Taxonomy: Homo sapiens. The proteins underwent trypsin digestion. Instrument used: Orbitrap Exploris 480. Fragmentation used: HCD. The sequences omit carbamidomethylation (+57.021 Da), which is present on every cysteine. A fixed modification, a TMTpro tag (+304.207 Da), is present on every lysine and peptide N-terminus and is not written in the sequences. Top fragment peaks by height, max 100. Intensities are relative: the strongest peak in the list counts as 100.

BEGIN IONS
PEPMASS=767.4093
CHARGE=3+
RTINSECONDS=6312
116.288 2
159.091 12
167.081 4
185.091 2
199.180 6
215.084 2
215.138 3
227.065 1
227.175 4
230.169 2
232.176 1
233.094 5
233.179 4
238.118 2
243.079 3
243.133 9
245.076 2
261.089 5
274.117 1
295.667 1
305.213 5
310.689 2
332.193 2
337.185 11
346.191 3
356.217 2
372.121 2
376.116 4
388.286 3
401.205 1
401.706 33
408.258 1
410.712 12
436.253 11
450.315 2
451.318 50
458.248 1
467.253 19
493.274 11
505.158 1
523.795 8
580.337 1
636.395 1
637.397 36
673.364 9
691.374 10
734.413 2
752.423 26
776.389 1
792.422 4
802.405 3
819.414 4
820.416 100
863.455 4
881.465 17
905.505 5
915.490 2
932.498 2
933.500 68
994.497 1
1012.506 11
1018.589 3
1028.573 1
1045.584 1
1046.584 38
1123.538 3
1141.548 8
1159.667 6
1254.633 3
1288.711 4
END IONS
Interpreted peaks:
820.416: b5
933.500: b6
451.318: y1
1046.584: b7
637.397: y2
752.423: y3
881.465: y4
159.091: W immonium
493.274: b2
436.253: b1
1012.506: y5
691.374: b4
243.133: internal-EL
673.364: b4-H2O
1141.548: y6
1159.667: b8
199.180: internal-LL-CO
233.094: internal-EM-CO
261.089: internal-EM
305.213: cleaved tag
905.505: a6
792.422: a5
863.455: y4-H2O
227.175: internal-LL
376.116: internal-MED
1288.711: b9
215.138: internal-EL-CO
1123.538: y6-H2O
802.405: b5-H2O
1018.589: a7
243.079: internal-EM-H2O
1254.633: y7
356.217: internal-ELL
310.689: y2-NH3^2
245.076: internal-ED
734.413: y3-H2O
915.490: b6-H2O
227.065: internal-ED-H2O
1028.573: b7-H2O
505.158: internal-EMED
408.258: a1
994.497: y5-H2O
Shortlist:
- MGPTELLIEMEDWK [high]
Modifications: only the fixed ones
Precursor mass error: -1.2 ppm
Backbone bonds with an ion: 12 of 13
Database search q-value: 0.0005
Protein's organism: Homo sapiens
Observed mass: 2299.206 Da